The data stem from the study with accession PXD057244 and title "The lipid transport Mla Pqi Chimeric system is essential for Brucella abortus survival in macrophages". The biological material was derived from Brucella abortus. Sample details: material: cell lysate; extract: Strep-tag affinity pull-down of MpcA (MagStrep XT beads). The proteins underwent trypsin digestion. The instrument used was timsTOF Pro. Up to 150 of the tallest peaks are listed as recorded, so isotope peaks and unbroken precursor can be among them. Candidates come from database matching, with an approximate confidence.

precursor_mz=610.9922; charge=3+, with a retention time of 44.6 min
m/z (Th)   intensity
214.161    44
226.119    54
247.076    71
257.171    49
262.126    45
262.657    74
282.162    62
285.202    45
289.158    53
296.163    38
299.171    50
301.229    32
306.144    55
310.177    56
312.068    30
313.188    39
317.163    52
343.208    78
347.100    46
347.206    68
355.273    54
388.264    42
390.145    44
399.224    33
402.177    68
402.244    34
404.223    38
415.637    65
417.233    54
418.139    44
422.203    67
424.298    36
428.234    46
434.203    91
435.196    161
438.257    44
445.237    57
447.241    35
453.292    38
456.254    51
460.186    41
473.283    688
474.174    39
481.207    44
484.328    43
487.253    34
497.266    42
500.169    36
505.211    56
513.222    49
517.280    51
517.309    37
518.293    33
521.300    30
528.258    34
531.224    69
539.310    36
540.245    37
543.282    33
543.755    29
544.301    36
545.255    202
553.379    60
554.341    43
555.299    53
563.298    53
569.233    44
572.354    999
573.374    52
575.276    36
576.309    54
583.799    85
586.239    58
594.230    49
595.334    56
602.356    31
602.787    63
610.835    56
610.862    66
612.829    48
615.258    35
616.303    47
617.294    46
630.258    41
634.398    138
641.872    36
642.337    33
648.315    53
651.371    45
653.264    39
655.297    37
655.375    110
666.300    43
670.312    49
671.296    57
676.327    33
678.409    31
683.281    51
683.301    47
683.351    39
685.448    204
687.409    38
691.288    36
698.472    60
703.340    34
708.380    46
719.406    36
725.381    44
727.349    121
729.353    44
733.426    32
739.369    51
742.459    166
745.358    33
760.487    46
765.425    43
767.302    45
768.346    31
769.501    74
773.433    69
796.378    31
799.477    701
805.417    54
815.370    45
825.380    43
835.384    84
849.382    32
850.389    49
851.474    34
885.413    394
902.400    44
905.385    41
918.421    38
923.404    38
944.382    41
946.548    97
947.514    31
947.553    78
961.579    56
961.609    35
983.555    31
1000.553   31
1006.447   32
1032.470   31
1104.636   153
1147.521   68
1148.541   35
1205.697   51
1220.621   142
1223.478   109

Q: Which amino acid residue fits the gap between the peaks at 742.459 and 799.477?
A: Measured gap 57.018 versus residue mass 57.021: a match to glycine (G).

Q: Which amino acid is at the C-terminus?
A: Arginine [R].

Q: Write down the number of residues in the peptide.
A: A total of 18 residues.

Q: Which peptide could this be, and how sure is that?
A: ALAC(cam)DPVSAFGGIVALNR - 99%

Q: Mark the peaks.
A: y5 572.354; y8 799.477; y4 473.283; b9 885.413; y6 685.448; y7 742.459; y11 1104.636; b7 727.349; y9 946.548; y9 isotope 947.553; b5 531.224; internal-SAF 306.144; y2 289.158; y4-NH3 456.254; internal-ALN 299.171; b5-H2O 513.222; internal-AC(cam)D 347.100; y14 2+ 708.380; internal-LAC(cam)D 460.186; y11-NH3 2+ 544.301; y13-H2O 2+ 641.872; y3 402.244; y12 2+ 602.356; b8-H2O 796.378; y10-NH3 1000.553; b10 1032.470

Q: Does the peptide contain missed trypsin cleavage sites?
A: None.

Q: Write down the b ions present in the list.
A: b5, b7, b9 and b10.